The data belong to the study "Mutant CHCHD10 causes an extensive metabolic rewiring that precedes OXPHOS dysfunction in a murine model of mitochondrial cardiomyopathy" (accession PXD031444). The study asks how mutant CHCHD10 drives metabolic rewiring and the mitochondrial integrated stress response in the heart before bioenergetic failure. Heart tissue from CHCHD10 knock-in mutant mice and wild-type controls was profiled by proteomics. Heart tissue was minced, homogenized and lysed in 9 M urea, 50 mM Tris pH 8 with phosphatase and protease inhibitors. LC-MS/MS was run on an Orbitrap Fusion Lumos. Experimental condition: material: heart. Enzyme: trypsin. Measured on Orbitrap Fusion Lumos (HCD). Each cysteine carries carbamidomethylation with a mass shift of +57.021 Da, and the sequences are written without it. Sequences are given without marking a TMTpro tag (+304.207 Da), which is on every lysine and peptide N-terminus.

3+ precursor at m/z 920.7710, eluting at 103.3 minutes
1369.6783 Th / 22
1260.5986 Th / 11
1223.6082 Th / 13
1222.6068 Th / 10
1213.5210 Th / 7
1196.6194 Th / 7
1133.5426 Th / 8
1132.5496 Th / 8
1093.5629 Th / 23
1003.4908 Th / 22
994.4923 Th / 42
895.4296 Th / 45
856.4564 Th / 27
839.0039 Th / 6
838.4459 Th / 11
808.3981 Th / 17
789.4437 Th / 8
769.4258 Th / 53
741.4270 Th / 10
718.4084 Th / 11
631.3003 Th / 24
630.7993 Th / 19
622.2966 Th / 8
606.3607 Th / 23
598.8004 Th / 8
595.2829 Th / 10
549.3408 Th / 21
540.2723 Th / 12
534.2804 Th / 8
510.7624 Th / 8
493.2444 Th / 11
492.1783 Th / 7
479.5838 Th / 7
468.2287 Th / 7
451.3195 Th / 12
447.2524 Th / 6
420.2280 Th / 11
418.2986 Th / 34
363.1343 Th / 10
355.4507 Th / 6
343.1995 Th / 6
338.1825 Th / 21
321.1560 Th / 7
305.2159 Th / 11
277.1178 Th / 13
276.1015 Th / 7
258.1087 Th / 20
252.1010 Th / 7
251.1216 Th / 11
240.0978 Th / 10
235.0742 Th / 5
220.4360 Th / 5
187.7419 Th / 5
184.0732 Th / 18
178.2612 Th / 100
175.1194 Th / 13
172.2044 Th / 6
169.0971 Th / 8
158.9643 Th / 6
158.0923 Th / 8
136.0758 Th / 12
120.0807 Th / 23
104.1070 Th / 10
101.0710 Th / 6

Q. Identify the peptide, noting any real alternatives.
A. IMGYSM(+15.99)QEMFEVVSNVQEYR - 99%

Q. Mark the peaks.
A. y1 = 175.12, y2 = 338.18, y4 = 595.28, y6 = 808.40, y7 = 895.43, y8 = 994.49, y9 = 1093.56, y10 = 1222.61, y11 = 1369.68, b1 = 418.30, b2 = 549.34, b3 = 606.36, b4 = 769.43, b5 = 856.46, b6 = 1003.49, b8 = 1260.60, y1-17 = 158.09, y2-17 = 321.16, b5-18 = 838.45, a4 = 741.43, int. SM(+15.99) = 235.07, int. QE-18 = 240.10, int. QE = 258.11, int. M(+15.99)Q = 276.10, int. FE = 277.12, int. SM(+15.99)Q = 363.13, int. SM(+15.99)QE = 492.18, imm. Q = 101.07, imm. F = 120.08, imm. Y = 136.08, cleaved tag = 305.22, y10 isotope = 1223.61

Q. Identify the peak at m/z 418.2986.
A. At m/z 418.2986 the ion is b1, which denotes the first residue (I), charge 1+.

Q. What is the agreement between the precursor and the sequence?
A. m/z calculated: 920.7716. Resulting error: -0.6 ppm.